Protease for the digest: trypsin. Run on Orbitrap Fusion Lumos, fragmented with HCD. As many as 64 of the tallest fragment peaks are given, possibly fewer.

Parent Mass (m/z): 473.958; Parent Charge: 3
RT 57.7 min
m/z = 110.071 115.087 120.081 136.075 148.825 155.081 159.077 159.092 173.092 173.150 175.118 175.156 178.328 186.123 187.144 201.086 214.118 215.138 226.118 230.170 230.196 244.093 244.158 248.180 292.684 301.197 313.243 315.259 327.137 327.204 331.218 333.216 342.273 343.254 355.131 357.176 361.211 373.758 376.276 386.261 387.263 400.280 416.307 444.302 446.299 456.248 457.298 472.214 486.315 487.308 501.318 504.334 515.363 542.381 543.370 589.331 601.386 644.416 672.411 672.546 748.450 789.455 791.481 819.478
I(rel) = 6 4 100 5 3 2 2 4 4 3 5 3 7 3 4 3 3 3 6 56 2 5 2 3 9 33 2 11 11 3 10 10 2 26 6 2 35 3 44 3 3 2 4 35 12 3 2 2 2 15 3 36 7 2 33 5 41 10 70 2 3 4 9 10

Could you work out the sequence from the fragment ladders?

Precursor (3+) at m/z 473.958: neutral mass 1418.852 Da.

y ladder, starting at 19.018 for water plus a proton, read from the C-terminus:
y1 376.276: +357.258 = K(+229.16)
y2 504.334: +128.058 = Q
y3 601.386: +97.052 = P
y4 748.450: +147.064 = F
From the end of the y ladder to the whole peptide (MH+): 671.41 = a gap of unknown composition

b series, N-terminal residue first, counted from a proton (1.007):
b1 331.218: +330.211 = T with the terminal +229.16
b2 444.302: +113.084 = L/I
b3 543.370: +99.068 = V
b4 672.411: +129.041 = E
b5 819.478: +147.067 = F
Difference between MH+ less water and the last b ion: 582.37 = a gap of unknown composition

The matched peptide reads [TMT6plex]-TLVEFPQK[TMT6plex] and has a calculated mass of 1418.854 Da. Note that the steps do not separate L from I.

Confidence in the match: confident, 99%
Peak annotations:
m/z 376.28: y(1)
m/z 504.33: y(2)
m/z 601.39: y(3)
m/z 301.20: y(3)(2+)
m/z 748.45: y(4)
m/z 331.22: b(1)
m/z 444.30: b(2)
m/z 543.37: b(3)
m/z 672.41: b(4)
m/z 819.48: b(5)
m/z 487.31: y(2)-NH3
m/z 244.16: y(2)-NH3(2+)
m/z 292.68: y(3)-NH3(2+)
m/z 416.31: a(2)
m/z 644.42: a(4)
m/z 791.48: a(5)
m/z 226.12: int PQ
m/z 120.08: immonium F
m/z 230.17: whole tag